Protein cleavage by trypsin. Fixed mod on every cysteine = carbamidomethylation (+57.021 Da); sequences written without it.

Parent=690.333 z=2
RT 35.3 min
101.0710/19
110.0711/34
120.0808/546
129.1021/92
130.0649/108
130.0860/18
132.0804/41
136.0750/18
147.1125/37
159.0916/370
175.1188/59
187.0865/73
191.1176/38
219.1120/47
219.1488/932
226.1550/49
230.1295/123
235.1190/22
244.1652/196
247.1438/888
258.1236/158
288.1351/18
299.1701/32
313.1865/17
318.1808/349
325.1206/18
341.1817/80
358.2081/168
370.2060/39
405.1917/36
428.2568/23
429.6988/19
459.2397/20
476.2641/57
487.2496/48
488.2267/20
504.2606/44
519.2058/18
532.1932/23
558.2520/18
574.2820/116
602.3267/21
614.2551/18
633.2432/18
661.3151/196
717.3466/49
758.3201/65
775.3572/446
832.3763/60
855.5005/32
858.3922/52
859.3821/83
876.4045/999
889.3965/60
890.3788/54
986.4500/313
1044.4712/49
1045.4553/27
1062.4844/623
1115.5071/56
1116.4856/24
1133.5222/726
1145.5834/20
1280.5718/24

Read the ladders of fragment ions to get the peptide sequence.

Precursor m/z = 690.333, charge = 2+, neutral mass = 1378.651 Da.

y series from the C-terminal end, starting value H2O + H+ (19.018):
y1 147.1125: +128.0947 = K
y2 244.1652: +97.0527 = P
y3 358.2081: +114.0429 = N
y4 487.2496: +129.0415 = E
y5 574.2820: +87.0324 = S
y6 661.3151: +87.0331 = S
y7 775.3572: +114.0421 = N
y8 876.4045: +101.0473 = T
y9 1062.4844: +186.0799 = W
y10 1133.5222: +71.0378 = A
Remaining mass between the last y ion and MH+: 246.14 = a mass that would fit F + V

Take a proton (1.007) as the start and read the b series from the N-terminus:
b2 247.1438: +246.1365 = a mass that would fit F + V
b3 318.1808: +71.0370 = A
b4 504.2606: +186.0798 = W

From these steps alone: (246.1365 Da)AWTNSSENPK.

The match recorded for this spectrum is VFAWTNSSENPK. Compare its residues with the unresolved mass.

- VF: calculated 246.137, observed 246.1365
The whole peptide comes to 1378.652 Da, against 1378.651 measured.

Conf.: 99%
Peak assignments: 876.40 is y8, 219.15 is a2, 247.14 is b2, 1133.52 is y10, 1062.48 is y9, 120.08 is immonium F, 775.36 is y7, 159.09 is immonium W, 318.18 is b3, 661.32 is y6, 244.17 is y2, 358.21 is y3, 258.12 is internal AW, 230.13 is internal AW-CO, 574.28 is y5, 129.10 is y1-H2O, 859.38 is y8-NH3, 341.18 is y3-NH3, 476.26 is a4, 1115.51 is y10-H2O, 858.39 is y8-H2O, 1044.47 is y9-H2O, 226.16 is y2-H2O, 487.25 is y4, 219.11 is internal FA, 504.26 is b4, 191.12 is internal FA-CO, 147.11 is y1, 405.19 is internal FAW, 1045.46 is y9-NH3, 1116.49 is y10-NH3, 429.70 is y8-H2O^2, 130.09 is y1-NH3, 288.14 is internal WT